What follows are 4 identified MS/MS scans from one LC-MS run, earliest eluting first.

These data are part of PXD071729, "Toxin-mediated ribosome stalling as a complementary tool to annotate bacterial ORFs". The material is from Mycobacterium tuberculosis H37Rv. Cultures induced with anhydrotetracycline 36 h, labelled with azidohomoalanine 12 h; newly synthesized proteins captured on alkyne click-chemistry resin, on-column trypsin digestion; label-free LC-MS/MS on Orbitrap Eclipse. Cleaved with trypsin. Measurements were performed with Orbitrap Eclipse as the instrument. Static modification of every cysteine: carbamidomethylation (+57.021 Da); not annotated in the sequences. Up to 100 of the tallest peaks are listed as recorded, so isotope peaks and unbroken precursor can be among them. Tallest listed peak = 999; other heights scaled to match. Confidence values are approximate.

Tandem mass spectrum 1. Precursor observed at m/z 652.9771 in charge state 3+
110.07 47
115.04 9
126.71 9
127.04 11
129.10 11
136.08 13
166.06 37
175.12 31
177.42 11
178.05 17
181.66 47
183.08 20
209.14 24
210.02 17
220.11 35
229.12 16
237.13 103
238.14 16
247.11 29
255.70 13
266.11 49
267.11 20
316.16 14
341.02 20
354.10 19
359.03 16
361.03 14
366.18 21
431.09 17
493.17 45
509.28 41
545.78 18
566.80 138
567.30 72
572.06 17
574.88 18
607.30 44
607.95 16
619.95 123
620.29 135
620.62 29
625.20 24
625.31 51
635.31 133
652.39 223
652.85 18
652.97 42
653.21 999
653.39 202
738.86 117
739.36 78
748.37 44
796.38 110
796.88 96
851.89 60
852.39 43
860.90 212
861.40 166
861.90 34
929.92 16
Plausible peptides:
1) VHEDGTADDRLPNQSFR | fairly confident, 90%
Modified residues: none
Calculated monoisotopic mass: 1955.9086 Da
Mass error: +0.5 ppm
Cleavages seen: 8 of 16
Species: Mycobacterium tuberculosis
What each peak is:
- imm. H, 110.07
- y1, 175.12
- a2, 209.14
- b2, 237.13
- b2+i, 238.14
- internal-HE, 267.11
- b3, 366.18
- y8²⁺, 509.28
- y9²⁺, 566.80
- y9²⁺+i, 567.30
- y16³⁺, 619.95
- y16³⁺+i, 620.29
- y16³⁺+2i, 620.62
- prec³⁺, 652.97
- y13²⁺, 738.86
- y13²⁺+i, 739.36
- y6, 748.37
- y14²⁺, 796.38
- y14²⁺+i, 796.88
- y15-H2O²⁺, 851.89
- y15-H2O²⁺+i, 852.39
- y15²⁺, 860.90
- y15²⁺+i, 861.40
- y15²⁺+2i, 861.90

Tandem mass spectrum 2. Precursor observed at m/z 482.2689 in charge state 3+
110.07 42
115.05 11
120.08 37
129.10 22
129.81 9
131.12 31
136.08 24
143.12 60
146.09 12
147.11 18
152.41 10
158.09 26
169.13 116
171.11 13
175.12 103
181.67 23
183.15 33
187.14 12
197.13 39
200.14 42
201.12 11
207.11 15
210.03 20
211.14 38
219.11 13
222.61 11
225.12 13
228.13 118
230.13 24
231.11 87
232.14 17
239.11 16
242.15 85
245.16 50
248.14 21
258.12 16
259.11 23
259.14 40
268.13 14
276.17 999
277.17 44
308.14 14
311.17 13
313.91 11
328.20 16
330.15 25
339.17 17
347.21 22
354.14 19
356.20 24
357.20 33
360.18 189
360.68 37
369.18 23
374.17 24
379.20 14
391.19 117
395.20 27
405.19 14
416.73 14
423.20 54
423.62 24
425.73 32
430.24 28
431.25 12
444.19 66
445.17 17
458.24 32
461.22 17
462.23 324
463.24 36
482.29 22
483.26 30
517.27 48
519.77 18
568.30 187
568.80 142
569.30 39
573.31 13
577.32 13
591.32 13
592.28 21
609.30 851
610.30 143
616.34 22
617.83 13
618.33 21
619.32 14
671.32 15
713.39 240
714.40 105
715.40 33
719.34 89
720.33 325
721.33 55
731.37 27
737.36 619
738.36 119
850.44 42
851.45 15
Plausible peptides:
1) LPVPSTHPVSPGTR | confident, 99%
Modified residues: none
Calculated monoisotopic mass: 1443.7834 Da
Mass error: +1.0 ppm
Cleavages seen: 10 of 13
Species: Mycobacterium tuberculosis
What each peak is:
- imm. H, 110.07
- y1-NH3, 158.09
- y1, 175.12
- a2, 183.15
- y4-NH3²⁺, 207.11
- b2, 211.14
- y5²⁺, 259.14
- y2, 276.17
- y2+i, 277.17
- y7²⁺, 357.20
- y8-H2O²⁺, 416.73
- internal-PSTH, 423.20
- y8²⁺, 425.73
- y4, 430.24
- y5, 517.27
- y10²⁺, 519.77
- y11²⁺, 568.30
- y11²⁺+i, 568.80
- y11²⁺+2i, 569.30
- y6, 616.34
- y12²⁺, 617.83
- internal-PVPSTH, 619.32
- y7, 713.39
- y7+i, 714.40
- y7+2i, 715.40
Probably mixed in: GGIQFADTR, charge 2, m/z 482.75; its peaks: b2 115.05, b3 228.13, y3 391.19, y4 462.23, y5 609.30, y6 737.36, y7 850.44

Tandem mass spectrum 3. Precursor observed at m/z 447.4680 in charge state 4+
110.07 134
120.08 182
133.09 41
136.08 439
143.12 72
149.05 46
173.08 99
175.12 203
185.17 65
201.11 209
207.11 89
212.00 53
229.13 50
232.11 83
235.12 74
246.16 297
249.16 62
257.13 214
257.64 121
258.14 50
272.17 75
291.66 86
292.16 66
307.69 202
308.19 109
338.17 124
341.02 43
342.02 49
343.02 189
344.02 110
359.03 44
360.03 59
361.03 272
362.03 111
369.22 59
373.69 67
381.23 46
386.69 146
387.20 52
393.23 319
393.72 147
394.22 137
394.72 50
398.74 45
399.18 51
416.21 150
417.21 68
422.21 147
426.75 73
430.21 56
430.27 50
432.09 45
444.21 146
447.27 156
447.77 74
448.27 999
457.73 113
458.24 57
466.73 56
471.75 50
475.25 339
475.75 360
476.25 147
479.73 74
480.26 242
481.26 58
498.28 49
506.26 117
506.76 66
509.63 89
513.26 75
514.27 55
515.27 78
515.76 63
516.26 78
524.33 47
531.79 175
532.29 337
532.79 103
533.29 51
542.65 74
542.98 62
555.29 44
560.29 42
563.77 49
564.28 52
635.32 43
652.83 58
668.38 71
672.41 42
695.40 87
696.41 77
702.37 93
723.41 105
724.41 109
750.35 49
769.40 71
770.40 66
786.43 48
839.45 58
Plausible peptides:
1) DPHTGELHAVSYSFAR | confident, 99%
Modified residues: none
Calculated monoisotopic mass: 1785.8434 Da
Mass error: -0.3 ppm
Cleavages seen: 7 of 15
Species: Mycobacterium tuberculosis
What each peak is:
- imm. H, 110.07
- imm. F, 120.08
- imm. Y, 136.08
- y1, 175.12
- y2-NH3, 229.13
- y2, 246.16
- y3, 393.23
- b8²⁺, 444.21
- b9²⁺, 479.73
- y4, 480.26
- y4+i, 481.26
- b11-H2O²⁺, 563.77
- b11-H2O²⁺+i, 564.28
- internal-PHTGEL, 635.32
- b7, 750.35
Probably mixed in: CVRPPILYGDVSRPR, charge 4, m/z 447.00; its peaks: y2 272.17, b3 416.21, b4 513.26, b6 723.41, y7 786.43

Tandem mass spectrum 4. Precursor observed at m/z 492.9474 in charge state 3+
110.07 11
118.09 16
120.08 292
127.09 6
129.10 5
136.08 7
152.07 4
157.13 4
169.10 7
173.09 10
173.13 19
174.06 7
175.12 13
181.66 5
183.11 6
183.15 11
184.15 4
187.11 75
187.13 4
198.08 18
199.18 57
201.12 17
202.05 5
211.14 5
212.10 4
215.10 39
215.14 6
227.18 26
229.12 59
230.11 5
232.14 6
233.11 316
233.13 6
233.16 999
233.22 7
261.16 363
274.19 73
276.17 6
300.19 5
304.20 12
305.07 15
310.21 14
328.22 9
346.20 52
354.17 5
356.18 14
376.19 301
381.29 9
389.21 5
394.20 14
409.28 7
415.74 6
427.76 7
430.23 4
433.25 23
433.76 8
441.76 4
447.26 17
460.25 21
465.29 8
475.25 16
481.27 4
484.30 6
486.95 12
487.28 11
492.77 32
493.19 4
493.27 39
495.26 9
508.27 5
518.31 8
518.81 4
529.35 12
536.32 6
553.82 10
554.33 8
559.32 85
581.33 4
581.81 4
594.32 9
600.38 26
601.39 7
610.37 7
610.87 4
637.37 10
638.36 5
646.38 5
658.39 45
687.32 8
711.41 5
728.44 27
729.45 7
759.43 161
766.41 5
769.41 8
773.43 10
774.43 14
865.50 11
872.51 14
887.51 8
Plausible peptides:
1) QELAAVHQAGALLR | fairly confident, 90%
Modified residues: none
Calculated monoisotopic mass: 1475.8209 Da
Mass error: -0.3 ppm
Cleavages seen: 8 of 13
Species: Mycobacterium tuberculosis
What each peak is:
- imm. H, 110.07
- y1, 175.12
- a2, 230.11
- b3-NH3, 354.17
- b8-H2O²⁺, 430.23
- y8²⁺, 433.25
- y8²⁺+i, 433.76
- prec-H2O³⁺, 486.95
- prec-H2O³⁺+i, 487.28
- b5-H2O, 495.26
- y10²⁺, 518.31
- y10²⁺+i, 518.81
- y5, 529.35
- y11²⁺, 553.82
- y11²⁺+i, 554.33
- b6-H2O, 594.32
- y6, 600.38
- y6+i, 601.39
- y12²⁺, 610.37
- y12²⁺+i, 610.87
- y7-NH3, 711.41
- y7, 728.44
- y7+i, 729.45
- y8, 865.50
Probably mixed in: LLTVVADVR, charge 2, m/z 493.31; its peaks: b2 227.18, y2 274.19, b3 328.22, y4 460.25, y5 559.32, y6 658.39, y7 759.43, y8 872.51